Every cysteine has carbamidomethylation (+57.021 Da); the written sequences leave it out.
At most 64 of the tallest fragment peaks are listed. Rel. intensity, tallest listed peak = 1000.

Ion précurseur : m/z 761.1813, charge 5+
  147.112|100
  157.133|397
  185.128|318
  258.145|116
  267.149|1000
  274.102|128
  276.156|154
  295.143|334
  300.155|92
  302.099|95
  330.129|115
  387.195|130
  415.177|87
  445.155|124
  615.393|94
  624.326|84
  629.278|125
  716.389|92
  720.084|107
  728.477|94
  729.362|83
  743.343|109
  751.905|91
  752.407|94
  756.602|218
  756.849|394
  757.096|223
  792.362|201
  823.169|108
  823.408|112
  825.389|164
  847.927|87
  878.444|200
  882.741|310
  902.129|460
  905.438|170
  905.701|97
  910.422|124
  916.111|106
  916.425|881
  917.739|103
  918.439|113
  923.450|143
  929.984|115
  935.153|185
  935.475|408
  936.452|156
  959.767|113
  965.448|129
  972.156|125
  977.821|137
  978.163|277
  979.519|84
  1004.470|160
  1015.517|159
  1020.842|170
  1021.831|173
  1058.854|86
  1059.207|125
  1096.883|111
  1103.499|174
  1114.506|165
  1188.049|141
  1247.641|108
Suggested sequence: not identified
Measured neutral mass: 3800.870 Da

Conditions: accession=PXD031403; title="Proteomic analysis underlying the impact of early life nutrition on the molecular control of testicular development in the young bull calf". Derived from Bos taurus. Conditions of this sample: material: testes parenchyma. Protease used: trypsin. The peptide ions were fragmented by HCD; the mass spectrometer was Q Exactive.